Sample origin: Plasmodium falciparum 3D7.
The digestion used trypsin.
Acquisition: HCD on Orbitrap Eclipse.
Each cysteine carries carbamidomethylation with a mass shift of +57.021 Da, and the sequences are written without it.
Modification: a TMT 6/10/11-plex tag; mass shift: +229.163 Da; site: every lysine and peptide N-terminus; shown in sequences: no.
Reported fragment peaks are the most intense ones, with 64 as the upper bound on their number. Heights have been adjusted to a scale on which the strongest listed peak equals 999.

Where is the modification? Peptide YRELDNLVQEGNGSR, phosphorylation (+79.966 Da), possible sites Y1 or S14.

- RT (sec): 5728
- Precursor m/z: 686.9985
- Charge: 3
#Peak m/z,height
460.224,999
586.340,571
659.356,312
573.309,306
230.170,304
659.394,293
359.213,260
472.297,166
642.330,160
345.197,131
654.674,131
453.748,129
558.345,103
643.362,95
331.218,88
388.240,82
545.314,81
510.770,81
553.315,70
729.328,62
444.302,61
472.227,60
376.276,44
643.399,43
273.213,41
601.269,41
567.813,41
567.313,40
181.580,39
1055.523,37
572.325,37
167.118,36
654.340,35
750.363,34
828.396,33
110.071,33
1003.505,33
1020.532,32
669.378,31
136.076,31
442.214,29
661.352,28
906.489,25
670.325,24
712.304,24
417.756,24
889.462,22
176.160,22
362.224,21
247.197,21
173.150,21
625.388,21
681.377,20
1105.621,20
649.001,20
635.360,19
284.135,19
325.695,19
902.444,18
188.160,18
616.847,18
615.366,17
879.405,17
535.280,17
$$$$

The site of modification is S14; the peptide is YRELDNLVQEGNGS[Phospho]R. Judged by b5++ at 453.748, b6++ at 510.770 and b7++ at 567.313, the fit is to S14 and not to Y1.

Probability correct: 99%
Ions assigned: immonium Y (136.08); cleaved tag (230.17); b5++ (453.75); y5-H3PO4 (472.23); b6++ (510.77); b7++ (567.31); b7++ iso1 (567.81); y6-H3PO4 (601.27); b8++ (616.85); p-H3PO4+++ (654.34); b3-NH3 (661.35); y7-H3PO4 (729.33); y8-H3PO4 (828.40); b5-NH3 (889.46); b5 (906.49); b6-NH3 (1003.51); b6 (1020.53); y10-H3PO4 (1055.52)